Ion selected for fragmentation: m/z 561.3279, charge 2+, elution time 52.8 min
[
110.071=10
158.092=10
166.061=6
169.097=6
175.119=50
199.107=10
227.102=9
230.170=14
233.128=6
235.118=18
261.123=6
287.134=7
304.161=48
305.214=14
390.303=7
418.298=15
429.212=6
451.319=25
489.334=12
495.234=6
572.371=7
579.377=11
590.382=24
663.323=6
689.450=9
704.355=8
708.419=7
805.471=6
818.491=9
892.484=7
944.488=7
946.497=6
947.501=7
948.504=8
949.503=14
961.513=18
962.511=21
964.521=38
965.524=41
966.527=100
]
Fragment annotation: {"175.119": "y1 +R", "304.161": "y2 +E", "704.355": "y6", "418.298": "b1 +(tmtpro)-L", "489.334": "b2 +A", "590.382": "b3 +T", "689.450": "b4 +V", "818.491": "b5 +E", "158.092": "y1-NH3", "287.134": "y2-NH3", "572.371": "b3-H2O", "390.303": "a1", "305.214": "intact tag"}
Best hit: (tmtpro)-LATVEER
ID confidence: 99%
Modified residues: a TMTpro tag on the N-terminus; Calculated monoisotopic mass: 1120.6413 Da; Protein match: SWI/SNF-related matrix-associated actin-dependent regulator of chromatin subfamily B member 1 (Smarcb1, Q9Z0H3); Protein positions: 54-60; Species: Mus musculus; Stretches of unproven order: none

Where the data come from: organism=Mus musculus. Conditions of this sample: material: chondrocytes; extract: total protein (unenriched); fraction: 10. Proteins were digested with trypsin. Spectrometer: Orbitrap Fusion Lumos.